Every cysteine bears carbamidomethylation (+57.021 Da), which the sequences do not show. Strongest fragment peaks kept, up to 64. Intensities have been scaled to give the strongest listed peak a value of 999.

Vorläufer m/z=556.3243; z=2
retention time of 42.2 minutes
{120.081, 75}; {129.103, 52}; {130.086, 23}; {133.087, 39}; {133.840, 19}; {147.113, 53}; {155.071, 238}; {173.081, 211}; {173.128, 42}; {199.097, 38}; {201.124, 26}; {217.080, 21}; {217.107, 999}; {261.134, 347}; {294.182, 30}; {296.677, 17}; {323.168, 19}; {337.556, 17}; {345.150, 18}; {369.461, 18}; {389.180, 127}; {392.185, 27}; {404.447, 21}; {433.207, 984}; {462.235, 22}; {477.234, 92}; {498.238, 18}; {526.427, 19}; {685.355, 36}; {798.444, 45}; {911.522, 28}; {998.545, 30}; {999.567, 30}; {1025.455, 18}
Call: ISILYDIFK 90%
Elemental formula: C55H86N10O14
Error: +1.4 ppm
Matched intensity: 11%
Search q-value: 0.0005
Measured neutral mass: 1110.634 Da
Residues whose order the peaks leave open: I1-S2, Y5-I7
Annotation:
{120.081, 75} <Imm-F>; {129.103, 52} <y1-H2O>; {130.086, 23} <y1-NH3>; {133.087, 39} <unassigned>; {133.840, 19} <unassigned>; {147.113, 53} <y1>; {155.071, 238} <unassigned>; {173.081, 211} <unassigned>; {173.128, 42} <a2>; {199.097, 38} <unassigned>; {201.124, 26} <b2>; {217.080, 21} <unassigned>; {217.107, 999} <unassigned>; {261.134, 347} <unassigned>; {294.182, 30} <y2>; {296.677, 17} <unassigned>; {323.168, 19} <unassigned>; {337.556, 17} <unassigned>; {345.150, 18} <unassigned>; {369.461, 18} <unassigned>; {389.180, 127} <unassigned>; {392.185, 27} <unassigned>; {404.447, 21} <unassigned>; {433.207, 984} <unassigned>; {462.235, 22} <unassigned>; {477.234, 92} <unassigned>; {498.238, 18} <unassigned>; {526.427, 19} <unassigned>; {685.355, 36} <y5>; {798.444, 45} <y6>; {911.522, 28} <y7>; {998.545, 30} <unassigned>; {999.567, 30} <unassigned>; {1025.455, 18} <unassigned>

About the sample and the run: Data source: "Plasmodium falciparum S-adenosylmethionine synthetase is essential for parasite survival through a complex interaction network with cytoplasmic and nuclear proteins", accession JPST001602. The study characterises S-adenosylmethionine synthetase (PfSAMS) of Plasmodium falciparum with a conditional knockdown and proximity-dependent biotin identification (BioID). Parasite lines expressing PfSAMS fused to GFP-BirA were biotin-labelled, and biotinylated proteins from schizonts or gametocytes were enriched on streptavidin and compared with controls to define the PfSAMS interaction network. Conditions of this sample: organism: Plasmodium falciparum; strain: NF54; extract: streptavidin pull-down of biotinylated proteins; method: nanoLC-MS/MS Orbitrap Exploris 480 DDA positive mode. Peptides were generated by digestion with trypsin. The peptide ions were fragmented by HCD.